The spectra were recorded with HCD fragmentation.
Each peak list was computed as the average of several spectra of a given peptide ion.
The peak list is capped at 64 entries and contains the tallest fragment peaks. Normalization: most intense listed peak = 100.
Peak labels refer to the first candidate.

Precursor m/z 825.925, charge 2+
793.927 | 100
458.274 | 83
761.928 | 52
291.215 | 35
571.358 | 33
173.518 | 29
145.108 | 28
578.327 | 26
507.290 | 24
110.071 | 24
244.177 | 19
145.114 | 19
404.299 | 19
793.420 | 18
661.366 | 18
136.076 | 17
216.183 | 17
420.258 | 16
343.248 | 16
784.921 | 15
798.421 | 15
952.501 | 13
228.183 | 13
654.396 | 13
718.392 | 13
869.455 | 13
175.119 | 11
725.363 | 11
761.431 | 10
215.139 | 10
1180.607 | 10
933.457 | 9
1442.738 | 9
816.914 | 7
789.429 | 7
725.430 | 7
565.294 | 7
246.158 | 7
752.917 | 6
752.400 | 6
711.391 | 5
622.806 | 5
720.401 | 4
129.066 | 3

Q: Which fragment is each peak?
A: {"y2": 420.258, "y3": 507.290, "y4": 578.327, "y5": 725.363, "y7": 933.457, "b1": 244.177, "b2": 343.248, "b3": 458.274, "b4": 571.358, "b5": 718.392, "b6": 789.429, "b11²⁺": 752.400, "y5-CH4SO": 661.366, "y6-CH4SO": 798.421, "y7-CH4SO": 869.455, "b5-CH4SO": 654.396, "b6-CH4SO": 725.430, "a1": 216.183, "a6": 761.431, "prec-CH4SO²⁺": 793.927, "prec-H2O²⁺": 816.914, "Imm-H": 110.071, "tag ion": 145.108}

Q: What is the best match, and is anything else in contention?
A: [iTRAQ4plex]-VVDLM[Oxidation]AHM[Oxidation]ASK[iTRAQ4plex]E [99%]

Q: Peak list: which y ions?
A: y2, y3, y4, y5 and y7.